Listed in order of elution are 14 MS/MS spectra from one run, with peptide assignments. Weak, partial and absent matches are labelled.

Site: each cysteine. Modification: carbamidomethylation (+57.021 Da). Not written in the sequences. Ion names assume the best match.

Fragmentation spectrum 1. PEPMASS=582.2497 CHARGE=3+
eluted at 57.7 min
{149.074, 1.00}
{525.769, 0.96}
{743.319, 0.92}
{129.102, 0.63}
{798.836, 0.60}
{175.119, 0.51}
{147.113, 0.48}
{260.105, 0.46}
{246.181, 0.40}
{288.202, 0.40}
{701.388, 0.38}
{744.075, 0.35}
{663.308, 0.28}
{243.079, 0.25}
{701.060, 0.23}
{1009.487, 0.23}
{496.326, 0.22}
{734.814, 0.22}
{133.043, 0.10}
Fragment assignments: 743.32 is y12²⁺, 129.10 is y1-H2O, 798.84 is y13-NH3²⁺, 147.11 is y1, 260.11 is b2, 246.18 is y2, 663.31 is y11²⁺, 243.08 is b2-NH3, 1009.49 is y8, 496.33 is y4, 734.81 is y12-NH3²⁺, 133.04 is immonium C(cam)
Suggested sequence: MQCCGVCHTDLHVK
P(correct): 90%
Intensity explained: 56%
Bonds covered: 6 of 13
Protein's organism: Pseudomonas putida
Residues whose order the peaks leave open: M1-Q2, C4-V6, C7-D10, L11-H12

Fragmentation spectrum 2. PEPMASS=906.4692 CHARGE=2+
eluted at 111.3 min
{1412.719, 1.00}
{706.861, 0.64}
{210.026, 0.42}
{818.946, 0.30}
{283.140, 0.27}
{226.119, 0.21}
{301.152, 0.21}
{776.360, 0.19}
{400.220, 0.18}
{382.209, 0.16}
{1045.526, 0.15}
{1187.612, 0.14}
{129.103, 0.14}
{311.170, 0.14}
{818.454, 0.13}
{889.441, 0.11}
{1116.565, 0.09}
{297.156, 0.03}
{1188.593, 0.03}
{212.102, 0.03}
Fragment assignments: 1412.72 is y13, 706.86 is y13²⁺, 226.12 is int(PQ), 301.15 is int(GATA), 776.36 is y6, 400.22 is b5, 382.21 is b5-H2O, 1045.53 is y9, 1187.61 is y11, 129.10 is a2, 311.17 is b4-H2O, 889.44 is y7, 1116.57 is y10, 297.16 is int(APQ)
Suggested sequence: VGATAPQAAGVIHTDFEK
P(correct): 90%
Intensity explained: 74%
Bonds covered: 6 of 17
Protein's organism: Pseudomonas putida
Residues whose order the peaks leave open: V1-A5, P6-Q7, G10-V11, H13-K18

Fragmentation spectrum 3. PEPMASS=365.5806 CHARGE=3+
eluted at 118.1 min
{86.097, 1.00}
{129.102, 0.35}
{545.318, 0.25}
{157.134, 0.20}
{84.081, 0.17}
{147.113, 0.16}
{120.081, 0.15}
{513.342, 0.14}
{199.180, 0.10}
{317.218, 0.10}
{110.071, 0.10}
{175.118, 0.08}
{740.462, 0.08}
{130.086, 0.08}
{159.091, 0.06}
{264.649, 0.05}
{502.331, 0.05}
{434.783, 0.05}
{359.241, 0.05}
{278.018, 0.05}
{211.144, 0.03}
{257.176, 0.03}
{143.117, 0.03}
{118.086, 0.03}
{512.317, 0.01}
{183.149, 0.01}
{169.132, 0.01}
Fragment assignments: 86.10 is immonium L/I, 129.10 is y1-H2O, 84.08 is immonium K-NH3, 147.11 is y1, 513.34 is y5, 199.18 is a2, 317.22 is y3, 740.46 is y7, 130.09 is y1-NH3, 434.78 is y8²⁺, 257.18 is y5²⁺, 169.13 is b3-H2O²⁺
Suggested sequence: LLKLNPVGLK
P(correct): 99%
Intensity explained: 66%
Bonds covered: 5 of 9
Protein's organism: Pseudomonas putida
Residues whose order the peaks leave open: L4-N5, P6-V7, G8-L9

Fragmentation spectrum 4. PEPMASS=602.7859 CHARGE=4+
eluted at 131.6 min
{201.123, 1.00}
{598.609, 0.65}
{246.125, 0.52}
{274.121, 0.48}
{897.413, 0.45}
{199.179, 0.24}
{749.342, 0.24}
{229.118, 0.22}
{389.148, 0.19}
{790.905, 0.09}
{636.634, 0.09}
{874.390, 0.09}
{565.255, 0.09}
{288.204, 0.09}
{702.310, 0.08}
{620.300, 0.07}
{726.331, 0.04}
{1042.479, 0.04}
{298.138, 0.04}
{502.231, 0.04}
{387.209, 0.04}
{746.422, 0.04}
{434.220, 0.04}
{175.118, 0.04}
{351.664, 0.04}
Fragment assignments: 201.12 is a2, 598.61 is y18³⁺, 246.13 is int(IC-CO), 274.12 is int(IC), 897.41 is y18²⁺, 229.12 is b2, 389.15 is b3, 874.39 is y8, 565.26 is y5, 702.31 is y6, 620.30 is y12-H2O²⁺, 726.33 is y14²⁺, 1042.48 is y10, 502.23 is b4, 434.22 is y4, 175.12 is y1, 351.66 is y6²⁺
Suggested sequence: DICLIPSSAHGTNPATAHMAGMR
P(correct): 99%
Intensity explained: 83%
Bonds covered: 11 of 22
Protein's organism: Pseudomonas putida
Residues whose order the peaks leave open: D1-I2, P6-A9, H10-N13, P14-A15, T16-A17, A20-M22

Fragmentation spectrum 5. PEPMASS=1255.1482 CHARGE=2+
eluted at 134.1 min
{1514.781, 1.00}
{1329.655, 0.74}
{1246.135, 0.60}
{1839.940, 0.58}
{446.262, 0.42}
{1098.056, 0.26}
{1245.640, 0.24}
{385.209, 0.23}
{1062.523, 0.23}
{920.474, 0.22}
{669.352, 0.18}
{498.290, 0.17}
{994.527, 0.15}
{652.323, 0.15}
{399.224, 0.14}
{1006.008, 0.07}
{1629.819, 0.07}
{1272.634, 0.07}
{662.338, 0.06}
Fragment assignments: 1514.78 is y15, 1329.66 is y13, 1246.14 is p-NH3²⁺, 1839.94 is y18, 446.26 is y4, 1098.06 is y22²⁺, 1245.64 is p-H2O²⁺, 385.21 is b4, 1062.52 is y10, 920.47 is y18²⁺, 669.35 is b7, 498.29 is b5, 994.53 is b10, 652.32 is b7-NH3, 399.22 is int(VDAL), 1006.01 is y20²⁺, 1629.82 is y16, 1272.63 is y12, 662.34 is y6
Suggested sequence: VVDALGNPIDGKGPLGNTQTDAVEK isolated at M+1
P(correct): 90%
Intensity explained: 100%
Bonds covered: 11 of 24
Residues whose order the peaks leave open: V1-D3, G6-N7, P8-I9, G11-K12, P14-L15, G16-Q19, T20-D21, A22-K25

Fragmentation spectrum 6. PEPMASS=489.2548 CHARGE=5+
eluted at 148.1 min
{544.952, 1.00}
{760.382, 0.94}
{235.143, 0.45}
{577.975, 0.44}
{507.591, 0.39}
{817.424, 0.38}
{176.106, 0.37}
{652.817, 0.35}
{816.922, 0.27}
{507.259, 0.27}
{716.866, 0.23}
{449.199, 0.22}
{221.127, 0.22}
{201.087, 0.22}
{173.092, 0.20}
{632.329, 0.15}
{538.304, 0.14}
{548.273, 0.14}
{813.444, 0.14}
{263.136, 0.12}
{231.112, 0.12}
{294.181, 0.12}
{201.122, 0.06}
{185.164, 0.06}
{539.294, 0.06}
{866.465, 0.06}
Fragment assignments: 544.95 is y14³⁺, 760.38 is y13²⁺, 235.14 is int(VY-CO), 577.98 is y15³⁺, 507.59 is y13³⁺ isotope, 817.42 is y14²⁺ isotope, 652.82 is y11²⁺, 816.92 is y14²⁺, 507.26 is y13³⁺, 716.87 is y12²⁺, 449.20 is b4, 221.13 is y3²⁺, 201.09 is int(AE), 173.09 is int(TA), 632.33 is y16³⁺, 538.30 is y4, 548.27 is b5, 263.14 is int(VY), 231.11 is b2-H2O, 294.18 is y2, 201.12 is int(LS), 866.47 is y15²⁺
Suggested sequence: FTAEVYVLSKEEGGRHTPFFK
P(correct): 99%
Intensity explained: 91%
Bonds covered: 10 of 20
Residues whose order the peaks leave open: F1-E4, E11-T17, F20-K21

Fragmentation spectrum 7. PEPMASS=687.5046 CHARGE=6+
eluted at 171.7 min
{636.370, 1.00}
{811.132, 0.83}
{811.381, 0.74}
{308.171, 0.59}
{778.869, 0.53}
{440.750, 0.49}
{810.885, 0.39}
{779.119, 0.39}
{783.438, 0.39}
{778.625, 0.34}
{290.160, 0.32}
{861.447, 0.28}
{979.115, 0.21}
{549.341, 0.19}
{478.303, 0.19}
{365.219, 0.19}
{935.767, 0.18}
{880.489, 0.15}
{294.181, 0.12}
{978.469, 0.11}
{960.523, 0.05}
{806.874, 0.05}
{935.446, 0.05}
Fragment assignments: 636.37 is y6, 308.17 is b3, 440.75 is y8²⁺, 783.44 is y7, 290.16 is b3-H2O, 861.45 is b8, 979.12 is y25³⁺, 549.34 is y5, 478.30 is y4, 365.22 is y3, 880.49 is y8, 294.18 is y2, 960.52 is b9
Suggested sequence: GIHPDLIDVPKDEVKPEQFDERHADDDEPFSALAFK
P(correct): 90%
Intensity explained: 54%
Bonds covered: 11 of 35
Protein's organism: Pseudomonas putida
Residues whose order the peaks leave open: G1-H3, P4-D8, P10-K11, D12-E28, F35-K36

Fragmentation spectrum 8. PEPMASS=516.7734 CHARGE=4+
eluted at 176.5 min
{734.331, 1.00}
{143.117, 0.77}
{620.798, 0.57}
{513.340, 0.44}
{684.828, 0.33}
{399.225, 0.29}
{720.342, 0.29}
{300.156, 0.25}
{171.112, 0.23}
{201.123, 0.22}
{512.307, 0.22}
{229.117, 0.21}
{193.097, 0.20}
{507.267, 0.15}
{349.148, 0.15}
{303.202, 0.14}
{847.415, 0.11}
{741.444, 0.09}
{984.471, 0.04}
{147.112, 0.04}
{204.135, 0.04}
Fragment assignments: 734.33 is y7, 143.12 is a2, 620.80 is y13²⁺, 684.83 is y15²⁺, 399.23 is b4, 720.34 is y16²⁺, 300.16 is b3, 171.11 is b2, 201.12 is y2-NH3, 512.31 is b5, 229.12 is int(EV), 847.42 is y8, 984.47 is y9, 147.11 is y1
Suggested sequence: GIEVIIAGAGGAAHLPGMCAAK
P(correct): 99%
Intensity explained: 79%
Bonds covered: 11 of 21
Protein's organism: Pseudomonas putida
Residues whose order the peaks leave open: G1-I2, G8-A9, G10-A13, P16-A21

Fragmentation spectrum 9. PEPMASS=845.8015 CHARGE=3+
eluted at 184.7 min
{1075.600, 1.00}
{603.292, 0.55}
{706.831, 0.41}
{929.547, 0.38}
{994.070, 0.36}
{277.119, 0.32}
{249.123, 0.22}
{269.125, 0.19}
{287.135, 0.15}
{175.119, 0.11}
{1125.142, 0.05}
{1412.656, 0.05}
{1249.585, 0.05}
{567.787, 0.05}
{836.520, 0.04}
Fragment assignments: 1075.60 is y19²⁺, 929.55 is y17²⁺, 994.07 is y18²⁺, 269.13 is b3-H2O, 287.14 is b3, 175.12 is y1, 1125.14 is y20²⁺, 836.52 is y15²⁺
Suggested sequence: ANTVYEGEYLLGTSIARPLIAKR
P(correct): 90%
Intensity explained: 58%
Bonds covered: 6 of 22
Protein's organism: Pseudomonas putida
Residues whose order the peaks leave open: A1-T3, G7-E8, Y9-K22

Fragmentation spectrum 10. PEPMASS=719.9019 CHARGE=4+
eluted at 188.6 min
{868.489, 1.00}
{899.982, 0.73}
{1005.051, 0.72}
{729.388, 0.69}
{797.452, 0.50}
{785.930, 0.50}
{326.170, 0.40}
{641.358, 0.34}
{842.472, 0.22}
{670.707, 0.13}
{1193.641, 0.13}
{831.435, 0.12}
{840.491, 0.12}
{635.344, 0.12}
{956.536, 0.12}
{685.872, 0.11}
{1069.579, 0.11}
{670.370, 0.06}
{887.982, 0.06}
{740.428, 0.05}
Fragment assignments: 868.49 is b8, 899.98 is y16²⁺, 1005.05 is y18²⁺, 729.39 is y13²⁺, 797.45 is b7, 785.93 is y14²⁺, 326.17 is int(PID), 641.36 is b5, 842.47 is y15²⁺, 670.71 is y18³⁺ isotope, 1193.64 is b11, 840.49 is a8, 635.34 is y11²⁺, 956.54 is y17²⁺, 685.87 is y12²⁺, 670.37 is y18³⁺, 740.43 is b6
Suggested sequence: RIEELVGAPIDIISTGPDRNETIVLR
P(correct): 85%
Intensity explained: 95%
Bonds covered: 11 of 25
Protein's organism: Pseudomonas putida
Residues whose order the peaks leave open: R1-L5, G16-R26

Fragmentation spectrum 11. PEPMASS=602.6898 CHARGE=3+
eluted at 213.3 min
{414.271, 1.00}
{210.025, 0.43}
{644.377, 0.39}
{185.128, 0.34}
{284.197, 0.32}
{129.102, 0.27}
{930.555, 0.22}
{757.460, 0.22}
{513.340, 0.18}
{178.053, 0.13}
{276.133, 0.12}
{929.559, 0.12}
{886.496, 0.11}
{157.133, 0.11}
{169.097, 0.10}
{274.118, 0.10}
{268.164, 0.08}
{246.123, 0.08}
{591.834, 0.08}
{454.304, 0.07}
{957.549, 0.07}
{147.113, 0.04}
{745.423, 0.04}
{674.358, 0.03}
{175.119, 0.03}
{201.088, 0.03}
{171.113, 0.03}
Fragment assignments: 414.27 is y4, 644.38 is y6, 185.13 is b2, 284.20 is b3, 129.10 is y1-H2O, 757.46 is y7, 513.34 is y5, 886.50 is y8, 157.13 is a2, 169.10 is int(PA), 268.16 is int(LGP), 591.83 is y12²⁺, 454.30 is b5, 957.55 is y9, 147.11 is y1, 201.09 is int(AE), 171.11 is int(AV)
Suggested sequence: LAVIGLGPGAAELMVPAVK
P(correct): 99%
Intensity explained: 72%
Bonds covered: 11 of 18
Protein's organism: Pseudomonas putida
Residues whose order the peaks leave open: L1-A2, I4-G5, L6-G7, P8-A10, P16-V18

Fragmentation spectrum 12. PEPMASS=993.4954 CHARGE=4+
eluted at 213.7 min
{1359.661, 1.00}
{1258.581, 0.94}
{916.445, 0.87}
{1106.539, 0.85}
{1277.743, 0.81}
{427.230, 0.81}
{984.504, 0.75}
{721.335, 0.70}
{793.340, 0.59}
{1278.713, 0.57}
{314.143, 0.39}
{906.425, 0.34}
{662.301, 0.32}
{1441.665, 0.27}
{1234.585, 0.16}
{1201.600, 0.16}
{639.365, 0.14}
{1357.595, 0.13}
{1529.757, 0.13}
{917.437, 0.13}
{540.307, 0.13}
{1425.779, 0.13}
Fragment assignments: 1359.66 is y23²⁺, 1106.54 is y9, 427.23 is b4, 793.34 is y6, 314.14 is b3, 906.43 is y7, 662.30 is y5, 1234.59 is y10
Suggested sequence: NAQLIEQNTALGQELAQAKEENETLQLSLMEQEEK
P(correct): 90%
Intensity explained: 43%
Bonds covered: 8 of 34
Protein's organism: Pseudomonas putida
Residues whose order the peaks leave open: N1-Q3, I5-G12, Q13-L25, L27-S28, E31-K35

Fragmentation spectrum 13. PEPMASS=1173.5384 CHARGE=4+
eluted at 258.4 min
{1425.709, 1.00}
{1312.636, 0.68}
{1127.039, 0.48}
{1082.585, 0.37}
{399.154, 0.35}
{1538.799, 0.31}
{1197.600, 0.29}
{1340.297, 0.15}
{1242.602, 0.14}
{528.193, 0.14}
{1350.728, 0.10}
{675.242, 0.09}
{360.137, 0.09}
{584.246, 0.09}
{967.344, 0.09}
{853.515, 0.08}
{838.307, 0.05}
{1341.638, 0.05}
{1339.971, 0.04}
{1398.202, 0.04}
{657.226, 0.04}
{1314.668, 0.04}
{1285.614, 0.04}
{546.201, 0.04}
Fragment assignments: 1425.71 is y13, 1312.64 is y12, 1127.04 is y20²⁺, 1082.59 is y10, 399.15 is b4-H2O, 1538.80 is y14, 1197.60 is y11, 528.19 is b5-H2O, 675.24 is b6, 360.14 is int(ETE), 584.25 is int(PWDAN), 967.34 is b8, 853.52 is y7, 838.31 is b7, 657.23 is b6-H2O, 546.20 is b5
Suggested sequence: GETEEEYEWCLEQTILKDGQPWDANMILDDGGDLTELLHK
P(correct): 45%
Other possibilities: GETEEEYEWCIEQTILKDGQPWDANMILDDGGDLTEILHK 45%
Leucine and isoleucine cannot be told apart here.

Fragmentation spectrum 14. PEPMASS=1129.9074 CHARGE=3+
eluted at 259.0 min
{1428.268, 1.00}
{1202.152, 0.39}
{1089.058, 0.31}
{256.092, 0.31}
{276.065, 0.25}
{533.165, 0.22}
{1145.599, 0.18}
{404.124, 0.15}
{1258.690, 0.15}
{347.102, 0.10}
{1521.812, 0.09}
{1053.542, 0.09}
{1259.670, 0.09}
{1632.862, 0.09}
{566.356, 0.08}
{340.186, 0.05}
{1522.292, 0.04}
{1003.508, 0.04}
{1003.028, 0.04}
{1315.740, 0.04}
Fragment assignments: 1428.27 is y27²⁺, 1202.15 is y23²⁺, 1089.06 is y21²⁺, 276.07 is b2, 533.17 is b5, 1145.60 is y22²⁺, 404.12 is b4, 1258.69 is y24²⁺, 347.10 is b3, 1053.54 is y20²⁺, 1632.86 is y15, 566.36 is int(PELIL), 340.19 is int(PEL), 1003.03 is y19²⁺
Suggested sequence: DCAGEPELILIATGSEVGLAVQAFDKLTEQGR
P(correct): 90%
Intensity explained: 84%
Bonds covered: 11 of 31
Protein's organism: Pseudomonas putida
Residues whose order the peaks leave open: D1-C2, P6-L8, G14-V17, G18-R32

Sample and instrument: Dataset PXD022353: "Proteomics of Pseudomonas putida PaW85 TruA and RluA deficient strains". The sample was taken from Pseudomonas putida KT2440. Sample conditions: strain: PaW85 (KT2440 isogenic); material: whole cells; genotype: rluA deletion; medium: M9 glucose + casamino acids; time: mid-log phase. Peptides were produced with trypsin as the protease. Acquisition instrument: LTQ Orbitrap XL.